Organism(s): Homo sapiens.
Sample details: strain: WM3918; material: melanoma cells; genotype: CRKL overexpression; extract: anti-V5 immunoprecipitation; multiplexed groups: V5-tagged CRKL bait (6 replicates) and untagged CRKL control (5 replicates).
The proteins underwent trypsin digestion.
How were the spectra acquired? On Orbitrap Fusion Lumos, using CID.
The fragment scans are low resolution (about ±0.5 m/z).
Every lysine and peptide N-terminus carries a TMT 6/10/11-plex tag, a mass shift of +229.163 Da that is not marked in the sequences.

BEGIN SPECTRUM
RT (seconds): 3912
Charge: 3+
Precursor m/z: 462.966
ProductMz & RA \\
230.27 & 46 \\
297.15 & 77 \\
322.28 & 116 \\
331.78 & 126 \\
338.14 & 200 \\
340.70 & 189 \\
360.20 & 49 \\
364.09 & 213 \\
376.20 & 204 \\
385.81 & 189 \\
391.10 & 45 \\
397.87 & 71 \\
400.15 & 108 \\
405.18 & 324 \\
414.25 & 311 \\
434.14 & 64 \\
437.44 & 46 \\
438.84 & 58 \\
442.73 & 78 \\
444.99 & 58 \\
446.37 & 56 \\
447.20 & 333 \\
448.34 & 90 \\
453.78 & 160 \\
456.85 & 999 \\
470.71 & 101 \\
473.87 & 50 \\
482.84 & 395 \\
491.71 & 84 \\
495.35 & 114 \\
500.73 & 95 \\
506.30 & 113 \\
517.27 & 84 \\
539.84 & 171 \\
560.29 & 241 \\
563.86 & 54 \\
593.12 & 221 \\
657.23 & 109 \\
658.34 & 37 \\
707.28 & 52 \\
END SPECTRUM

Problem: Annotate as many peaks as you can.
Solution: y_1 +K 376.20 | y_2 +A 447.20 | y_3 +L 560.29 | y_4 +F 707.28 | y_5 2+ +S 397.87 | b_3 +LLH 593.12 | b_3 2+ 297.15 | b_4 2+ +S 340.70 | b_5 2+ +F 414.25 | b_6 2+ +L 470.71 | b_7 2+ +A 506.30 | b_4-H2O 2+ 331.78 | b_5-H2O 2+ 405.18 | precursor-H2O 3+ 456.85 | y_2 M+1 448.34

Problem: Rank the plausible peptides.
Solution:
* LLHSFLAK (0.95)

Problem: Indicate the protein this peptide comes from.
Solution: Acyl-coenzyme A thioesterase 9, mitochondrial (ACOT9, Q9Y305), residues 66 to 73.